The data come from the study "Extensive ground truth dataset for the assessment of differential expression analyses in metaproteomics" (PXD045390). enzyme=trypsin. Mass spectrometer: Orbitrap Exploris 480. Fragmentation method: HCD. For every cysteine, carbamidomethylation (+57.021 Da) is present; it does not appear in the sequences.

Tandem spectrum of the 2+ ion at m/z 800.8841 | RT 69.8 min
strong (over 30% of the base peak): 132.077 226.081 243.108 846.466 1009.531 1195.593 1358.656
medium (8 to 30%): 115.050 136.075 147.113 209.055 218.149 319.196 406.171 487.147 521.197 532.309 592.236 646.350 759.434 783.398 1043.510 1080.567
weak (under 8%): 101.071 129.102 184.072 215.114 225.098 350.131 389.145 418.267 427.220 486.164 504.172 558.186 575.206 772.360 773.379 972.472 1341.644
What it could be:
1. NQYDAYSLNNVTAK - very strong, 99%
Modified residues: none; Calculated mass: 1599.7529 Da; Cleavages seen: 12 of 13; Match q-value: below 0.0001; Protein: Conserved hypothetical exported protein (pRL70182, Q1M9L4); Observed mass: 1599.754 Da
Matched peaks: 101.071 = immonium Q; 129.102 = y1-H2O+; 136.075 = immonium Y; 147.113 = y1+; 215.114 = a2+; 218.149 = y2+; 225.098 = b2-H2O+; 226.081 = b2-NH3+; 243.108 = b2+; 319.196 = y3+; 350.131 = internal YDA; 389.145 = b3-NH3+; 406.171 = b3+; 418.267 = y4+; 504.172 = b4-NH3+; 521.197 = b4+; 532.309 = y5+; 575.206 = b5-NH3+; 592.236 = b5+; 646.350 = y6+; 759.434 = y7+; 846.466 = y8+; 1009.531 = y9+; 1080.567 = y10+; 1195.593 = y11+; 1358.656 = y12+